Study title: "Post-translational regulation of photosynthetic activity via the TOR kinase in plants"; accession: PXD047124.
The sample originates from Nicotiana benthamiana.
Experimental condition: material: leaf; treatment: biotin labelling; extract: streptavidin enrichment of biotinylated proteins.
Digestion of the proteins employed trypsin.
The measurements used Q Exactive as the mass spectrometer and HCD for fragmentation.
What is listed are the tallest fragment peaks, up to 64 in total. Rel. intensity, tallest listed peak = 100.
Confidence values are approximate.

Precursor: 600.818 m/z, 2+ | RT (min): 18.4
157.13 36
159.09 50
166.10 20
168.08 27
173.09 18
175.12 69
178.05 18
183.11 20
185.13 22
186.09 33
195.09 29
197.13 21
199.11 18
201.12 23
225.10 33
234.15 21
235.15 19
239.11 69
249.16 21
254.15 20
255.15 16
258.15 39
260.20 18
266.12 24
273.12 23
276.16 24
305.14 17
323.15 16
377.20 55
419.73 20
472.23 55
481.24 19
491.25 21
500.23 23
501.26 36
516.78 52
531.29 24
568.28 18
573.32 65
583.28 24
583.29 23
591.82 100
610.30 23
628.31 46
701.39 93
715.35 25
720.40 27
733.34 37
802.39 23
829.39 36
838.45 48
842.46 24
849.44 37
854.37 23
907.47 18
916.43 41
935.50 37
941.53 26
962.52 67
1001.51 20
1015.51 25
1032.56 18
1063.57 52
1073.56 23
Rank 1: HTIEFPVTEK 99%
Mods: none
Chemical formula: C55H85N13O17
Explained intensity: 32%
Bonds covered: 7 of 9
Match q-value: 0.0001
Measured neutral mass: 1199.621 Da
Peak annotations:
157.13 36 ?
159.09 50 ?
166.10 20 ?
168.08 27 ?
173.09 18 ?
175.12 69 ?
178.05 18 ?
183.11 20 ?
185.13 22 ?
186.09 33 ?
195.09 29 ?
197.13 21 ?
199.11 18 ?
201.12 23 ?
225.10 33 ?
234.15 21 ?
235.15 19 ?
239.11 69 b2+
249.16 21 ?
254.15 20 ?
255.15 16 ?
258.15 39 y2-H2O+
260.20 18 ?
266.12 24 ?
273.12 23 ?
276.16 24 y2+
305.14 17 ?
323.15 16 ?
377.20 55 y3+
419.73 20 ?
472.23 55 ?
481.24 19 b4+
491.25 21 int TIEF
500.23 23 ?
501.26 36 ?
516.78 52 ?
531.29 24 ?
568.28 18 ?
573.32 65 y5+
583.28 24 ?
583.29 23 ?
591.82 100 prec-H2O++
610.30 23 b5-H2O+
628.31 46 b5+
701.39 93 ?
715.35 25 ?
720.40 27 y6+
733.34 37 ?
802.39 23 ?
829.39 36 ?
838.45 48 ?
842.46 24 ?
849.44 37 y7+
854.37 23 ?
907.47 18 b8-H2O+
916.43 41 ?
935.50 37 ?
941.53 26 ?
962.52 67 y8+
1001.51 20 ?
1015.51 25 ?
1032.56 18 ?
1063.57 52 y9+
1073.56 23 ?